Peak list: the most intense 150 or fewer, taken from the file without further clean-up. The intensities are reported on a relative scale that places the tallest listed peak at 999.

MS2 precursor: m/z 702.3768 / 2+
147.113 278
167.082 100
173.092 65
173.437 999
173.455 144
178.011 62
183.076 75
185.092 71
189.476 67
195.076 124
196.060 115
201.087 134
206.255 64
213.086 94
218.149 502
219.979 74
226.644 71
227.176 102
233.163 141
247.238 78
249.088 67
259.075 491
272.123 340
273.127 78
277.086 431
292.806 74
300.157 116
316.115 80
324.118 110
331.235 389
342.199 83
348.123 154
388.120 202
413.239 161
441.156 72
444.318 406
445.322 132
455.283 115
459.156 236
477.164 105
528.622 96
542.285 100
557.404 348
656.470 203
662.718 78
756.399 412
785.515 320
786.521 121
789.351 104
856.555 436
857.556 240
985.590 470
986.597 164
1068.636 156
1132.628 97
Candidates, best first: {"AAEM(ox)EAEVILLAK": "99%"}
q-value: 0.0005 | Source protein: Uridylate kinase (pyrH, Q185S7) | Protein positions: 148-160 | Observed mass: 1402.739 Da
Annotation: y2 (218.15); y9 (985.59); y8 (856.56); y4 (444.32); y3 (331.24); y5 (557.40); b3 (272.12); y7 (785.52); y1 (147.11); y8 13C (857.56); y6 (656.47); y9 13C (986.60); int(AEVI) (413.24); y10-CH4SO (1068.64); int(AEM(ox)) (348.12); y4 13C (445.32); y7 13C (786.52); int(AEV) (300.16); int(EVIL) (455.28); int(AEM(ox)E) (477.16); y10 (1132.63); b3 13C (273.13)

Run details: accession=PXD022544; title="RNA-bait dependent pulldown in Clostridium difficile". The sample under study is from Clostridioides difficile 630. Experimental condition: strain: 630; material: cell lysate; extract: RNA-bait pull-down eluate (streptavidin beads). For digestion, trypsin was used. Setup: Orbitrap Fusion, HCD.